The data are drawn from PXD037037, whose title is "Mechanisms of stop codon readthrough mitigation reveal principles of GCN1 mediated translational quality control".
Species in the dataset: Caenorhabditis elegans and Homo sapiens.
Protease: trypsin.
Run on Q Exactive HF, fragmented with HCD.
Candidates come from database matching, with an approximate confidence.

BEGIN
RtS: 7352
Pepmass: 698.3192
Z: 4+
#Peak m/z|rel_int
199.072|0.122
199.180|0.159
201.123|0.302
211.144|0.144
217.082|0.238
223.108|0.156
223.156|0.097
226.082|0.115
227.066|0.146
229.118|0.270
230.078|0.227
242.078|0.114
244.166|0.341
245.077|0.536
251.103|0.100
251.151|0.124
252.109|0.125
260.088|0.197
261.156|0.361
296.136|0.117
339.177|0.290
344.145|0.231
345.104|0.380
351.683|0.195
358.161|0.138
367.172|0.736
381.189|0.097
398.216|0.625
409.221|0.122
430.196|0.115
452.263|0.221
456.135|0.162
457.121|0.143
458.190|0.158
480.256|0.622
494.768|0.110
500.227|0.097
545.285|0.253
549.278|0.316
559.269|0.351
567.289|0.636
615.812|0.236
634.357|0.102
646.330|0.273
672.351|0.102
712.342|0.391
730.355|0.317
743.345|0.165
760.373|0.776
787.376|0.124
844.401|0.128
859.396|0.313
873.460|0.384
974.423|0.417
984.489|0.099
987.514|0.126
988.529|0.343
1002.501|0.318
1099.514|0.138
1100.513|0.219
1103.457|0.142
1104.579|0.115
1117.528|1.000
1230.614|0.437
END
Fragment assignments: 261.156 [y2]; 398.216 [y3]; 545.285 [y4]; 646.330 [y5]; 760.373 [y6]; 873.460 [y7]; 1002.501 [y8]; 1117.528 [y9]; 559.269 [y9++]; 1230.614 [y10]; 615.812 [y10++]; 672.351 [y11++]; 787.376 [y13++]; 844.401 [y14++]; 367.172 [b4]; 480.256 [b5]; 567.289 [b6]; 730.355 [b7]; 859.396 [b8]; 430.196 [b8++]; 974.423 [b9]; 1103.457 [b10]; 381.189 [y3-NH3]; 743.345 [y6-NH3]; 984.489 [y8-H2O]; 1099.514 [y9-H2O]; 1100.513 [y9-NH3]; 549.278 [b6-H2O]; 712.342 [b7-H2O]; 339.177 [a4]; 452.263 [a5]; 201.123 [internal IS]; 217.082 [internal ED-CO]; 223.108 [internal SY-CO]; 223.156 [internal HI-CO]; 227.066 [internal ED-H2O]; 229.118 [internal DL]; 230.078 [internal ND]; 245.077 [internal ED]; 251.103 [internal SY]; 251.151 [internal HI]; 252.109 [internal HN]; 296.136 [internal SAH]; 344.145 [internal DDL]; 345.104 [internal NDD]; 358.161 [internal IDE]; 409.221 [internal SAHI]; 458.190 [internal NDDL]; 500.227 [internal NTFH]
Proposed sequence: ASAHISYEDENDDLIDEINTFHNK, firm
Modified residues: none; Molecular formula: C119H176N32O46; Calculated monoisotopic mass: 2789.2416 Da; Intensity explained: 85%; Bonds covered: 18 of 23; Taxon: Caenorhabditis elegans; Measured neutral mass: 2789.248 Da